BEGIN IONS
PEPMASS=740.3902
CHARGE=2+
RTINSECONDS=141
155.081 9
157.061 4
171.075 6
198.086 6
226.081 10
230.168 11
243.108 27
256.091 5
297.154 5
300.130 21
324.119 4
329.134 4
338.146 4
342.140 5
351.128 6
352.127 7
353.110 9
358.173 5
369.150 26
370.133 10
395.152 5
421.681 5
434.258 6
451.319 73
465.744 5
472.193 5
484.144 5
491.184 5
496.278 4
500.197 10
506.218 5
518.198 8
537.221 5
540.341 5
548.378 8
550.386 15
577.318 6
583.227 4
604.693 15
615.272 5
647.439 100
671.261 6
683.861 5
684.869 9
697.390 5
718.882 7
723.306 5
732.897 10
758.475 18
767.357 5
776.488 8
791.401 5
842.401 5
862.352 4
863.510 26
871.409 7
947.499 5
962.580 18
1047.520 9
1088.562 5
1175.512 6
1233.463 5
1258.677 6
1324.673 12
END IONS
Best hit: NQGSMVSEPVK[TMTpro], 0.99
Modified residues: a TMTpro tag on K11
Elemental formula: C56[13C]7H107N15[15N]2O21S
Explained intensity: 55%
Cleavages seen: 8 of 10
Protein: Microtubule-associated protein 6 (MAP6, Q96JE9)
Observed mass: 1478.766 Da
Order not shown by the fragments: N1-Q2, S4-M5
Peak labels:
y1 451.319
y2 550.386
y3 647.439
y4 776.488
y5 863.510
y6 962.580
b2 243.108
b3 300.130
b5 518.198
y4-H2O 758.475
b2-NH3 226.081
b4-H2O 369.150
b4-NH3 370.133
b5-H2O 500.197

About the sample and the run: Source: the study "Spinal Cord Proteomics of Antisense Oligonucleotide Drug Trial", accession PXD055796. The specimen is from Homo sapiens. Sample details: run type: fraction series; material: spinal cord tissue; extract: high-pH reversed-phase peptide fraction; fraction: 43. Digest: trypsin. Note that the data were acquired on Orbitrap Astral with HCD fragmentation.